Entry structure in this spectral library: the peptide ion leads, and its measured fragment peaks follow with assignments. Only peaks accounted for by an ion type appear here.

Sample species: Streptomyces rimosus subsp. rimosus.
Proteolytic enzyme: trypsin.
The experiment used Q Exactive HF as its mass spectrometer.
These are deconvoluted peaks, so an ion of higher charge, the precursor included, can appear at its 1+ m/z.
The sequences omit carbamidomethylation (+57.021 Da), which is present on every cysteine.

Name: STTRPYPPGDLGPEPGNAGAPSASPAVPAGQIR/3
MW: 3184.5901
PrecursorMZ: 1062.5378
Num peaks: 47
227.103 1 PE internal
238.120 1 APS-H2O internal
256.130 3 APS internal
268.167 1 LGP internal
269.125 5 PGN internal
340.164 3 PGNA internal
343.163 6 GDLG internal
367.165 2 PPGD internal
416.262 1 y3
446.236 4 b4
468.222 4 PGNAGA internal
624.349 1 y6-NH3
641.375 44 y6
678.364 2 a6
706.354 17 b6
740.447 3 y7
803.406 4 b7
811.484 1 y8
908.534 39 y9
932.941 1 b19 2+
968.473 7 b20 2+
995.566 11 y10
1044.516 4 a10
1066.599 5 y11
1072.507 18 b10
1153.644 3 y12
1185.589 10 b11
1224.595 1 b12-H2O
1232.668 3 y13-H2O
1240.642 3 y27 2+
1242.617 13 b12
1250.691 100 y13
1321.734 4 y14
1378.748 15 y15
1440.722 7 b31-H2O 2+
1449.782 3 y16
1468.712 50 b14
1717.905 11 y19
1736.822 1 b17
1807.855 3 b18
1864.862 2 b19
1907.940 4 a20
1918.922 3 b20-NH3
1935.940 11 b20
1936.927 18 b20 M+1
1944.019 2 y21
2480.250 6 y27
Match probability: 0.99

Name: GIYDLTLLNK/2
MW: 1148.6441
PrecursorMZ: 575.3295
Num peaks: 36
84.082 10 imm K-NH3
86.097 100 imm L/I
87.056 3 imm N
88.040 3 imm D
129.103 19 y1-H2O
130.087 7 y1-NH3
136.076 91 imm Y
143.118 90 a2
147.113 12 y1
171.113 21 b2
187.144 4 LT-CO internal
197.129 4 LT-H2O internal
199.180 2 LL-CO internal
201.123 4 DL-CO internal
215.139 8 LT internal
227.175 2 LL internal
228.135 3 LN internal
229.118 3 DL internal
244.130 5 y2-NH3
251.101 7 YD-CO internal
261.156 20 y2
279.099 12 YD internal
312.157 5 DLT-H2O internal
328.224 3 LTL internal
330.167 5 DLT internal
357.213 3 y3-NH3
374.240 17 y3
392.182 4 IYD internal
443.249 4 DLTL internal
449.203 2 b4
487.322 7 y4
493.229 3 YDLT internal
588.378 12 y5
701.459 15 y6
816.484 19 y7
979.542 20 y8
Match probability: 0.99

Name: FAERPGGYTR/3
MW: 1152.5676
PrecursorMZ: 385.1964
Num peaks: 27
84.045 7 imm E-H2O
102.056 3 imm E
112.087 4 imm R-NH3
120.081 100 imm F
136.076 2 imm Y
155.082 1 PG internal
157.109 1 y1-H2O
158.093 3 y1-NH3
173.093 3 AE-CO internal
175.119 23 y1
191.118 9 a2
201.088 3 AE internal
219.113 2 b2
259.141 1 y2-NH3
276.167 1 y2
286.152 2 ER internal
357.188 4 AER internal
494.749 1 y9-H2O 2+
495.249 2 y9-NH3 2+
553.273 3 y5
633.303 2 y6-NH3
650.326 26 y6
789.403 5 y7-NH3
806.429 11 y7
917.458 4 y8-H2O
935.471 27 y8
1006.509 81 y9
Match probability: 0.99

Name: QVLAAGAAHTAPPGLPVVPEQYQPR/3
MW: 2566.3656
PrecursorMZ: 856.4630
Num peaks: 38
185.128 2 LA internal
197.129 21 PV internal
200.102 2 AAG internal
200.140 9 a2
209.104 5 AH internal
227.102 2 PE internal
228.135 7 b2
252.134 4 PPG internal
268.164 2 PGL internal
272.173 3 y2
296.197 7 PVV internal
323.208 2 b3-H2O
324.190 4 b3-NH3
341.220 4 b3
355.161 2 PEQ internal
365.220 10 PPGL internal
508.762 2 y8 2+
561.341 11 PPGLPV internal
563.291 2 y4
820.393 4 y6
900.418 2 y7-NH3
917.449 100 y7
920.495 4 b10
973.523 7 b11-H2O
974.512 14 b11-NH3
991.536 14 b11
1016.519 17 y8
1115.583 6 y9
1212.640 51 y10
1224.649 4 b14-H2O
1225.633 4 b14-NH3
1242.658 3 b14
1337.734 3 b15-H2O
1338.716 7 b15-NH3
1355.752 10 b15
1479.800 5 y13
1576.853 28 y14
1647.885 2 y15
Match probability: 0.99